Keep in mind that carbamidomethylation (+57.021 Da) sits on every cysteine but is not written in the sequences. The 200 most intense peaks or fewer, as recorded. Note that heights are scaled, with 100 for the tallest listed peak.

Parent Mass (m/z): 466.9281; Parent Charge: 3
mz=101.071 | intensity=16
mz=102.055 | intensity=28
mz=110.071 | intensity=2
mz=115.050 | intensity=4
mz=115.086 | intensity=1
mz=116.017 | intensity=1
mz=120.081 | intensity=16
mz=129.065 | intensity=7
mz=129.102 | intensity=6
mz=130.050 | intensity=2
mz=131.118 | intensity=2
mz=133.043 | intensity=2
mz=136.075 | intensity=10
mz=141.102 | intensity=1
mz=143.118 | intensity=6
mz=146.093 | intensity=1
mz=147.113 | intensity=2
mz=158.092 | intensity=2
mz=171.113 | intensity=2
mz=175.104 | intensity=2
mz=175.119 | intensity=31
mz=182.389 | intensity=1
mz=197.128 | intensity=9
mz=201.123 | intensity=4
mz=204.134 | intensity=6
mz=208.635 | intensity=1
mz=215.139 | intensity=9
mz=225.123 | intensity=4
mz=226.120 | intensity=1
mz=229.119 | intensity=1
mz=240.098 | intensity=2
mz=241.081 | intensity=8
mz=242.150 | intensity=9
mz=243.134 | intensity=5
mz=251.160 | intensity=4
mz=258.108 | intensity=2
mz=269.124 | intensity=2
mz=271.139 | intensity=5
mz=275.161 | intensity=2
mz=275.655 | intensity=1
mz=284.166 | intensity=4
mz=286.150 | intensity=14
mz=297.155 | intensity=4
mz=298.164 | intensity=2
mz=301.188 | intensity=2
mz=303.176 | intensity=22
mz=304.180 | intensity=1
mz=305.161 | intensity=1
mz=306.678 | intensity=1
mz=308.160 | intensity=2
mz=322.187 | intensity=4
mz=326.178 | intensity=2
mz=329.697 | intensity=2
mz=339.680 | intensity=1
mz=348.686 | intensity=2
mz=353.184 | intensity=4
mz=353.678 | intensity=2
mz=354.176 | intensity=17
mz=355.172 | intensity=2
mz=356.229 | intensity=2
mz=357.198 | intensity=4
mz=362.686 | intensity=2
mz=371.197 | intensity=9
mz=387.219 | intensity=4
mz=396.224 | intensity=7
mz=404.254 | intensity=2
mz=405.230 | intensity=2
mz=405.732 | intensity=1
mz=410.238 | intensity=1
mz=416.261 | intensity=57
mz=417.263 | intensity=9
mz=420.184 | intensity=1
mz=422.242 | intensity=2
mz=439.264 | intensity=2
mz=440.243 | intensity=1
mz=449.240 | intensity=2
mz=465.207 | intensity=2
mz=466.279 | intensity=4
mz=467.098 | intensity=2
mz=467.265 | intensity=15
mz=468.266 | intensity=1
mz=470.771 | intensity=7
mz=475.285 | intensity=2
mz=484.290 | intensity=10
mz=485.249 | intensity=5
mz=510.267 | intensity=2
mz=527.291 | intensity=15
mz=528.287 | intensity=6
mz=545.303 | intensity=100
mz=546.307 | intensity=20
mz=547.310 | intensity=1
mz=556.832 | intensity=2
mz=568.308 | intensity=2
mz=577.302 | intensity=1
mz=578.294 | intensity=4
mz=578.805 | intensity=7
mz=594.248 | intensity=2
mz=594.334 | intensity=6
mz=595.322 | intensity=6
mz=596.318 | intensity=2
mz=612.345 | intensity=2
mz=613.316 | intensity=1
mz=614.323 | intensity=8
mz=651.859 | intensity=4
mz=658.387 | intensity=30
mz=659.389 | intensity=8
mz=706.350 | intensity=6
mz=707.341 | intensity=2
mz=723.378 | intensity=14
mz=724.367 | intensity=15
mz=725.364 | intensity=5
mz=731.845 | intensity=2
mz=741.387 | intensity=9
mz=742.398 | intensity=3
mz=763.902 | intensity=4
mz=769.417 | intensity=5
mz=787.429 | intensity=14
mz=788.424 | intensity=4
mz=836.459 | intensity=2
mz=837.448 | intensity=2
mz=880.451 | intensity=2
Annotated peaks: 101.071 (a(1)) | 102.055 (Imm-E) | 158.092 (y(1)-NH3) | 175.119 (y(1)) | 208.635 (y(3)++) | 215.139 (EL-CO internal) | 225.123 (EL-H2O internal) | 240.098 (QE-H2O internal) | 242.150 (LQ internal) | 243.134 (EL internal) | 258.108 (QE internal) | 286.150 (y(2)-NH3) | 298.164 (b(4)-NH3++) | 303.176 (y(2)) | 304.180 (y(2) isotope) | 306.678 (b(4)++) | 329.697 (y(5)++) | 354.176 (b(2)-NH3) | 356.229 (K[+114.0429]L internal) | 362.686 (b(5)-NH3++) | 416.261 (y(3)) | 417.263 (y(3) isotope) | 449.240 (y(7)-H2O++) | 484.290 (b(3)) | 527.291 (y(4)-H2O) | 545.303 (y(4)) | 546.307 (y(4) isotope) | 547.310 (y(4) 2nd isotope) | 594.334 (b(4)-H2O) | 595.322 (b(4)-NH3) | 612.345 (b(4)) | 658.387 (y(5)) | 659.389 (y(5) isotope) | 723.378 (b(5)-H2O) | 724.367 (b(5)-NH3) | 725.364 (b(5)-NH3 isotope) | 741.387 (b(5)) | 769.417 (y(6)-H2O) | 787.429 (y(6)) | 836.459 (b(6)-H2O) | 837.448 (b(6)-NH3)
Sequences that fit:
1. QK[+114.0429]LQELELQR: 99%
Mods: a diglycine remnant of ubiquitin on K2
Calculated mass: 1397.7627 Da
Mass error: -0.1 ppm
Intensity explained: 64%
Cleavages seen: 7 of 9
Precursor neutral mass: 1397.762 Da

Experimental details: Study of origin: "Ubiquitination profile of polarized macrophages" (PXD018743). The sample under study is from Mus musculus. Sample details: material: macrophages; treatment: vehicle (PBS); extract: K-ε-GG ubiquitin remnant peptide enrichment. Cleaved with trypsin. The peptide ions were fragmented by HCD; the mass spectrometer was Q Exactive.